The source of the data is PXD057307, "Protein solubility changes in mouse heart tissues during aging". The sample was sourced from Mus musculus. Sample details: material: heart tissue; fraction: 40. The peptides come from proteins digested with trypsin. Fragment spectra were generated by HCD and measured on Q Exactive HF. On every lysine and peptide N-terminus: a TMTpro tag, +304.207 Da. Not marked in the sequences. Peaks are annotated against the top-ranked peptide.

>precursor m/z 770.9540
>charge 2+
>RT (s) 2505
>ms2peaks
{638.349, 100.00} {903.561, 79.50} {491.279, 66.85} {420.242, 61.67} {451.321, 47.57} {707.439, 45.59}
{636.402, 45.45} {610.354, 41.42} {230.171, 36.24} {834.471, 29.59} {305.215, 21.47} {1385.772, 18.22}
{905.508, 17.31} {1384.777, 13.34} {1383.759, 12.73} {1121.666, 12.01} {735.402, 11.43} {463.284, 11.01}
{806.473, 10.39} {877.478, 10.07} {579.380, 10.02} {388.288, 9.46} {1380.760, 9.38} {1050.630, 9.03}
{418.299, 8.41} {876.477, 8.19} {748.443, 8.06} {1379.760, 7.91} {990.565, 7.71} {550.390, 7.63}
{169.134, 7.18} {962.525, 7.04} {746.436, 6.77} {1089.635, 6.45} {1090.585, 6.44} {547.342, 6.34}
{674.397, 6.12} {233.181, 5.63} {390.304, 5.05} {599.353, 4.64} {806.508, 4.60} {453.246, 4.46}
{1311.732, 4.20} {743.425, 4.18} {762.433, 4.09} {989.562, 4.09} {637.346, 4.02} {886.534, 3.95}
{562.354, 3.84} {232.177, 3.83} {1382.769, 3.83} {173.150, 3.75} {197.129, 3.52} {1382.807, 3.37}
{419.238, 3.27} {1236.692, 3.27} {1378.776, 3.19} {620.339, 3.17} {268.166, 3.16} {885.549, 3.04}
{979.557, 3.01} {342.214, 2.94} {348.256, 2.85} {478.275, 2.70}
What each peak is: 451.321 [y1], 579.380 [y2], 636.402 [y3], 707.439 [y4], 806.508 [y5], 903.561 [y6], 1050.630 [y7], 1121.666 [y8], 420.242 [b1], 491.279 [b2], 638.349 [b3], 735.402 [b4], 834.471 [b5], 905.508 [b6], 962.525 [b7], 1090.585 [b8], 562.354 [y2-17], 886.534 [y6-17], 620.339 [b3-18], 463.284 [a2], 610.354 [a3], 806.473 [a5], 169.134 [internal PV-28], 197.129 [internal PV], 268.166 [internal PVA], 453.246 [internal PVAGQ], 305.215 [whole tag]
Suggested sequence: DAFPVAGQK [firm]
Mods: only the fixed ones
Molecular formula: C58[13C]14H115N13[15N]4O19
Calculated monoisotopic mass: 1539.8906 Da
Precursor error: +1.8 ppm
Explained intensity: 72%
Backbone bonds with an ion: 8 of 8
Order taken from the database: none